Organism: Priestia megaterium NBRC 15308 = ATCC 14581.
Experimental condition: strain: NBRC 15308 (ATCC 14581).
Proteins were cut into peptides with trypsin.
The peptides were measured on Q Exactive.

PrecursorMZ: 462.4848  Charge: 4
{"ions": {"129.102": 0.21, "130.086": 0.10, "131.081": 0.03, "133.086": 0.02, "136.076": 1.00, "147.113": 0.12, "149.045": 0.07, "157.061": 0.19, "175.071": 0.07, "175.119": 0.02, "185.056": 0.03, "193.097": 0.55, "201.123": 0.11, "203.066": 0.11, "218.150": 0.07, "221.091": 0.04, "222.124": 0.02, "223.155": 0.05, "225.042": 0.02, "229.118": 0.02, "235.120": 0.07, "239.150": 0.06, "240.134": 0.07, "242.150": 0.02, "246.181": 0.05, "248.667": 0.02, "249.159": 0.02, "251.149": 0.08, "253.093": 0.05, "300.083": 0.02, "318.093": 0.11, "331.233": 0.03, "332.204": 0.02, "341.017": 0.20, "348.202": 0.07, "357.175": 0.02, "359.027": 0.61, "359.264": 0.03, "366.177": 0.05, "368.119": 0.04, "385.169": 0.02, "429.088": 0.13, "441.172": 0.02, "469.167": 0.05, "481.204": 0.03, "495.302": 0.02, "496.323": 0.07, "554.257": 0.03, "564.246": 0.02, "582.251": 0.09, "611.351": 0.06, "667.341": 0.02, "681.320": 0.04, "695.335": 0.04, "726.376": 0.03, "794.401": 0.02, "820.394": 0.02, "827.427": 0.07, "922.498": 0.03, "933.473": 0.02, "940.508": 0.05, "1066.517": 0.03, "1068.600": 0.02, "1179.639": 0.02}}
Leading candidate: GYSDDIQKLTDDHIVK, high
Modified residues: none
Chemical formula: C80H127N21O29
Mass error: -0.4 ppm
Explained intensity: 62%
Backbone bonds with an ion: 10 of 15
Protein's organism: Priestia megaterium
Neutral mass: 1845.910 Da
Residues whose order the peaks leave open: G1-Y2, S3-Q7
Annotated peaks:
147.11: y1 +K
246.18: y2 +V
359.26: y3 +I
496.32: y4 +H
248.67: y4^2
611.35: y5 +D
726.38: y6 +D
827.43: y7 +T
940.51: y8 +L
1068.60: y9 +K
221.09: b2 +GY
129.10: y1-H2O
130.09: y1-NH3
922.50: y8-H2O
1179.64: y10-NH3
193.10: a2
175.07: internal SD-CO
185.06: internal SD-H2O
201.12: internal DI-CO
203.07: internal SD
223.16: internal HI-CO
229.12: internal DI
242.15: internal IQ
251.15: internal HI
253.09: internal DH
300.08: internal SDD-H2O
318.09: internal SDD
357.18: internal DIQ
366.18: internal DHI
368.12: internal DDH
469.17: internal TDDH
481.20: internal DDHI
136.08: imm Y